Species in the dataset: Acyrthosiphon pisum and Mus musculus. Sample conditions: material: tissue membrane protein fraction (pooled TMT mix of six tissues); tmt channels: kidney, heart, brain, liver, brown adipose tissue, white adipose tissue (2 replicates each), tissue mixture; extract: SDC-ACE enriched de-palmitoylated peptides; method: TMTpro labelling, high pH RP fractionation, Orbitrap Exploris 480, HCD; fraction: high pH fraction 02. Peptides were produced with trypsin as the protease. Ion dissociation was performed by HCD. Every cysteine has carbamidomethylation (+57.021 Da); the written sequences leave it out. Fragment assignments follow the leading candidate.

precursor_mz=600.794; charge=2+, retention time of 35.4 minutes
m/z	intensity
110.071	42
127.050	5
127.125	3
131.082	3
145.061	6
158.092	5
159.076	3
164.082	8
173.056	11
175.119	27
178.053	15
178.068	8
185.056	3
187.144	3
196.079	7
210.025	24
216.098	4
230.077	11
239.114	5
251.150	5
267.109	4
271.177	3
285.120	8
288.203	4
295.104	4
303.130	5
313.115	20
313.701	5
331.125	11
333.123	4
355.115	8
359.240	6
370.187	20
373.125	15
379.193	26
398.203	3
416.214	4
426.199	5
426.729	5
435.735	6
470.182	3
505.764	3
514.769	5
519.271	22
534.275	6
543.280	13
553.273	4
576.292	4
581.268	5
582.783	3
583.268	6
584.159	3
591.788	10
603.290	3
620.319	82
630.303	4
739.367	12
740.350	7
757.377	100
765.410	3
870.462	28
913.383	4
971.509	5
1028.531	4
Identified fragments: y1 (175.119), y2 (288.203), y3 (359.240), y4 (519.271), y5 (620.319), y6 (757.377), y6++ (379.193), y7 (870.462), y7++ (435.735), y8 (971.509), y9 (1028.531), y9++ (514.769), y10++ (543.280), b2 (173.056), b3 (230.077), b4 (331.125), b6 (581.268), b9 (913.383), y1-NH3 (158.092), y2-NH3 (271.177), y5-NH3 (603.290), y6-H2O (739.367), y6-NH3 (740.350), y6-H2O++ (370.187), y7-H2O++ (426.729), y9-H2O++ (505.764), y10-H2O++ (534.275), b4-H2O (313.115), b5-H2O (426.199), a2 (145.061), a4 (303.130), a6 (553.273), parent-H2O++ (591.788), internal-GT-CO (131.082), internal-GT (159.076), internal-GGT (216.098), internal-HT (239.114), internal-LH (251.150), internal-TCA (333.123), internal-HTCA (470.182), immonium H (110.071)
Assignment: N(deam)GGTLHTCALR
Reliability: firm
PTMs: deamidation on N1 | Molecular formula: C48H81N17O17S | Calculated monoisotopic mass: 1199.5717 Da | Share of listed intensity explained: 79% | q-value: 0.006 | Residues the ladder does not order: none